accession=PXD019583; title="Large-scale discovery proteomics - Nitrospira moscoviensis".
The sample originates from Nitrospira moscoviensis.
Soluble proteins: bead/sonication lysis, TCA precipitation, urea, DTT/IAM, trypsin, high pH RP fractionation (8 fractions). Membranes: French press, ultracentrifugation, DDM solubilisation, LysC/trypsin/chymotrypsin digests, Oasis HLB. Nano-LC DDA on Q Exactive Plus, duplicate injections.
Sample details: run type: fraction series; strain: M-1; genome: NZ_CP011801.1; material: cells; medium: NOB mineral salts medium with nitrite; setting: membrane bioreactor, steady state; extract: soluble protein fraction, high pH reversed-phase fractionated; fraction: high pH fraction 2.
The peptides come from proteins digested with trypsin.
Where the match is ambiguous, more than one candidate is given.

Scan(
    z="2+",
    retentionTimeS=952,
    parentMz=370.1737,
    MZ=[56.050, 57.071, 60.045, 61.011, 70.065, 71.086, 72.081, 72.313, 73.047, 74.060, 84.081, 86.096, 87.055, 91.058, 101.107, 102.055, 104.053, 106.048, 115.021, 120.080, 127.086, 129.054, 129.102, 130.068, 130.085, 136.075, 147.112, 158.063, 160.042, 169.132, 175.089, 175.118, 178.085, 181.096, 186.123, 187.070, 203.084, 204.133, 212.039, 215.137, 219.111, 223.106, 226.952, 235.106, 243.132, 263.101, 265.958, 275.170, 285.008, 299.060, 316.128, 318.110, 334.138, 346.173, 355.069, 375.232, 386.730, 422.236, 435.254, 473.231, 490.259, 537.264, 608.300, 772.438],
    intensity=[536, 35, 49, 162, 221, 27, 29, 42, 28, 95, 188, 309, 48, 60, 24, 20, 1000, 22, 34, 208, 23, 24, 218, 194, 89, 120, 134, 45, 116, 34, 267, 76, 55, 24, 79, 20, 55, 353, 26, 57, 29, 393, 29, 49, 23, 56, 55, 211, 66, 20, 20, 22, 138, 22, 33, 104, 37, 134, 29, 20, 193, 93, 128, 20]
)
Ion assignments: 147.112 y1 | 204.133 y2 | 275.170 y3 | 422.236 y4 | 537.264 y5 | 608.300 y6 | 203.084 b2 | 318.110 b3 | 129.102 y1-H2O | 130.085 y1-NH3 | 186.123 y2-H2O | 175.089 a2 | 334.138 int ADF | 84.081 immonium K-NH3 | 101.107 immonium K | 104.053 immonium M | 120.080 immonium F
Interpretation: MADFAGK (0.99)
Monoisotopic mass: 738.3371 Da; Error: -5.7 ppm; Matched intensity: 47%; Bond coverage: 6 of 6; Protein match: ATP-citrate lyase, beta subunit (aclB, A0A0K2G827); Location: 168-174; Observed mass: 738.333 Da; Residues the ladder does not order: none